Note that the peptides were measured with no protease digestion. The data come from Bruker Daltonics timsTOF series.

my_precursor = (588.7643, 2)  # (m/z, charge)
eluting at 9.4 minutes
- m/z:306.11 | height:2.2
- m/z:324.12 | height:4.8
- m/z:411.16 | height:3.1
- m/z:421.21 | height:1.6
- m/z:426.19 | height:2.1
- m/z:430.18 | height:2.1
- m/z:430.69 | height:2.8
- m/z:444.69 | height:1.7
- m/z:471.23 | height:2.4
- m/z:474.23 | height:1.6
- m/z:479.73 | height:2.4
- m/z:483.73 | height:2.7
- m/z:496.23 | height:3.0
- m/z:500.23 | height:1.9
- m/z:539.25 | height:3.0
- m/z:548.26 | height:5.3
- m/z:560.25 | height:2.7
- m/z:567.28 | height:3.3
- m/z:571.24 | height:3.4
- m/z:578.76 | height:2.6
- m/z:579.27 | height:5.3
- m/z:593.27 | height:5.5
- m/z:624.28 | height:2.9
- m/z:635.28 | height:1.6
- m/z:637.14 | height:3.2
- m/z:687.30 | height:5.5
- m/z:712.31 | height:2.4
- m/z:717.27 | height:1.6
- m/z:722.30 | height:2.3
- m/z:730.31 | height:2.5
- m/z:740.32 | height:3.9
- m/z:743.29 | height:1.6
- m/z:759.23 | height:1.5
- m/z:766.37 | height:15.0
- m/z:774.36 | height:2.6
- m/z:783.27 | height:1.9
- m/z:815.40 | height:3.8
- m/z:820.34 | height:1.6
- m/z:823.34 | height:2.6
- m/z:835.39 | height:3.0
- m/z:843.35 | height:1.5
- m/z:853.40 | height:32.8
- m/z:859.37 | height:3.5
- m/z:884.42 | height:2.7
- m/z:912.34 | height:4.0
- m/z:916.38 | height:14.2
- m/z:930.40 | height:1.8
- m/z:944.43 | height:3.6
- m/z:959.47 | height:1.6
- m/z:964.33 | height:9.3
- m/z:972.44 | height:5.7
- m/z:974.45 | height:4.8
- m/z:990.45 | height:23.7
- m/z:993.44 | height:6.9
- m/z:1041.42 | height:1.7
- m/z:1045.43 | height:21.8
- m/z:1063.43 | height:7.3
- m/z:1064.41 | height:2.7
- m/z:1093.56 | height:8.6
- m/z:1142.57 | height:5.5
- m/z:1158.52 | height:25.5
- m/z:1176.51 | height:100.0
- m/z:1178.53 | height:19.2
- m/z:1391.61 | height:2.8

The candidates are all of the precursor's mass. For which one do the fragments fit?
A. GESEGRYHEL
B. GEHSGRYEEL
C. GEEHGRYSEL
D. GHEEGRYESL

B

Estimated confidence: almost certain
Peak identities:
1176.51 → precursor
853.40 → y7
990.45 → y8
1045.43 → b9
766.37 → y6
916.38 → b8
972.44 → y8-18
324.12 → b3
411.16 → b4
835.39 → y7-18
624.28 → b6
560.25 → y9^2
306.11 → b3-18